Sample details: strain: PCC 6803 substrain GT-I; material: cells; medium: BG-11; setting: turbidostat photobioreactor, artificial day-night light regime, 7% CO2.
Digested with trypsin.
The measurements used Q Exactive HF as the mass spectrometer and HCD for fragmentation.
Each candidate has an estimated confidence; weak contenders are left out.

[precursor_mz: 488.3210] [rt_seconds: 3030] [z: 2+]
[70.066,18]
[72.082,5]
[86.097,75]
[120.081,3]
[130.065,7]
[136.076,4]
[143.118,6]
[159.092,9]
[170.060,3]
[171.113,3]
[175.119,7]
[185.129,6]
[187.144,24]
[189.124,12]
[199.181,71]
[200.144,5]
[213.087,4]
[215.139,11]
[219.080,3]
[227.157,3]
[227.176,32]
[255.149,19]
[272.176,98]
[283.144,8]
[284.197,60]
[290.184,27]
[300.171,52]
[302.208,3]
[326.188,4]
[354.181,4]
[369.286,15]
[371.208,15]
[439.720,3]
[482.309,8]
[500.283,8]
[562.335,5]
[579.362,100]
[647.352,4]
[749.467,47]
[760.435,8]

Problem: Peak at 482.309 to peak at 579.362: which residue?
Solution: A residue mass of 97.053, that of proline (P), matches the observed gap of 97.053.

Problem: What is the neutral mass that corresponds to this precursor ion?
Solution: 974.627 Da, where the mass equals 2 times (m/z − 1.00728).

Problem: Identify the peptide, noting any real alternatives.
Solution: LIGLPPLPR
Match probability: 99%
Runners-up: none close

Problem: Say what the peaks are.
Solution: 579.36 y5, 86.10 Imm-L/I, 199.18 a2, 284.20 b3, 749.47 y7, 227.18 b2, 290.18 y5^2, 70.07 Imm-P, 482.31 y4, 175.12 y1, 143.12 internal IG-CO, 562.34 y5-NH3, 171.11 internal IG

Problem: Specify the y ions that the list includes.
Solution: y1, y4, y5 and y7.

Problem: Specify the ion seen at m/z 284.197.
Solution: Identity of m/z 284.197: b3 - the first 3 residues (LIG), charge 1+.

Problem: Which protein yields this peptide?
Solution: HlyB family (hlyB, P74176), residues 224 to 232.

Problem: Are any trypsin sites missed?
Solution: Missed sites: 0.